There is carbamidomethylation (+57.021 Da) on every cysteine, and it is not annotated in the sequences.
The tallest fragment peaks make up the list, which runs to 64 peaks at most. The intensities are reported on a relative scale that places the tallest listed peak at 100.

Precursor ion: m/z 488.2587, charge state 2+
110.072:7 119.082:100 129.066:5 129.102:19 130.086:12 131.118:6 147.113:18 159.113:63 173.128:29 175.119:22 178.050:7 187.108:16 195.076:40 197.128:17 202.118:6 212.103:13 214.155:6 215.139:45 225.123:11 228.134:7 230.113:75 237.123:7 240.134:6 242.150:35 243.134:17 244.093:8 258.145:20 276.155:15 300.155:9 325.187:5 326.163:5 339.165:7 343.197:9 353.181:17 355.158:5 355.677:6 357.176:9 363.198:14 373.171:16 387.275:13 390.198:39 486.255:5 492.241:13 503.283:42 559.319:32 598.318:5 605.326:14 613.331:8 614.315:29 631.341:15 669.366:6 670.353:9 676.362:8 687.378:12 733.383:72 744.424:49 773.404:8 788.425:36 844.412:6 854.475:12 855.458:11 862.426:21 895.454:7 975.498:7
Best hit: LEGALESTR
Reliability: 99%
Other possibilities: none
Modifications: none; Elemental formula: C40H70N12O16; Calculated monoisotopic mass: 974.5033 Da; Mass error: -0.4 ppm; Residues whose order the peaks leave open: S7-T8
Peak labels:
175.12 → y1
215.14 → a2
225.12 → b2-H2O
242.15 → internal-GAL
243.13 → b2
300.16 → b3
353.18 → b4-H2O
363.20 → y3
492.24 → y4
605.33 → y5
676.36 → y6
733.38 → y7
844.41 → y8-H2O
862.43 → y8

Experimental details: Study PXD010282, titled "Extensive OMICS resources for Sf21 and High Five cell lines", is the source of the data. The study's record names Spodoptera frugiperda and Trichoplusia ni. Recorded for this sample: strain: Sf21; material: cells; extract: tryptic peptides, high pH reversed-phase prefractionated; method: MaxQuant Andromeda peak list, HCD FTMS. The enzyme used for digestion was trypsin. Fragment peaks have been charge-reduced to 1+ wherever their charge could be determined.